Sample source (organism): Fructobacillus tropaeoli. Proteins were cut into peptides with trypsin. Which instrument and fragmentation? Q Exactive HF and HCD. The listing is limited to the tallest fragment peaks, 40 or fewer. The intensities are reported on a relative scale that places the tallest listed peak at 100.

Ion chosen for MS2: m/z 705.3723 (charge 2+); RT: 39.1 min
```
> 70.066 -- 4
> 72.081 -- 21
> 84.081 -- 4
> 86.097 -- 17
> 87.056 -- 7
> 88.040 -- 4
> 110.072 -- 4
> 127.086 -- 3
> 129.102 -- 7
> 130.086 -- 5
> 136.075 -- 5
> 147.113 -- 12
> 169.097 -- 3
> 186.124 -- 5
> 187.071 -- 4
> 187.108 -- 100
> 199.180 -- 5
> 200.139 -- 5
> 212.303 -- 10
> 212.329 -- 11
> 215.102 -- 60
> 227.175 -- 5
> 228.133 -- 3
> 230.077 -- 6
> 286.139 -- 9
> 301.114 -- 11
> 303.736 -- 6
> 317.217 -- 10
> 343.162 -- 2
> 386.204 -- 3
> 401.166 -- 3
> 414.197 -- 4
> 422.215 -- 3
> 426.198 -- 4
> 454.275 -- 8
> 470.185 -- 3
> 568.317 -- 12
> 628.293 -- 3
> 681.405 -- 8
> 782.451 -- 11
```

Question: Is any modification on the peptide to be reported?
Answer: No, there is none to report.

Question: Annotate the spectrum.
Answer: y1 +K (147.11) | y3 +GI (317.22) | y4 +H (454.28) | y5 +N (568.32) | y6 +I (681.41) | y7 +T (782.45) | b2 +DV (215.10) | b3 +A (286.14) | b4 +D (401.17) | b6 +NL (628.29) | y1-H2O (129.10) | y1-NH3 (130.09) | a1 (88.04) | a2 (187.11) | int AD (187.07) | int NL-CO (200.14) | int NL (228.13) | int DN (230.08) | int ADN (301.11) | int DNL (343.16) | int ADNL (414.20) | int INHG (422.22) | imm. V (72.08) | imm. K-NH3 (84.08) | imm. L/I (86.10) | imm. N (87.06) | imm. H (110.07)

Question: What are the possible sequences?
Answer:
- DVADNLTINHGIK	confident

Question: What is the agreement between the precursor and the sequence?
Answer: Theory gives m/z 705.3728; the error is then -0.7 ppm.

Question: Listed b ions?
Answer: b2, b3, b4 and b6.

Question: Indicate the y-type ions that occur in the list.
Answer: y1, y3, y4, y5, y6 and y7.

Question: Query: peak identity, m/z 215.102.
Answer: At m/z 215.102 the ion is b2, which denotes the first 2 residues (DV), charge 1+.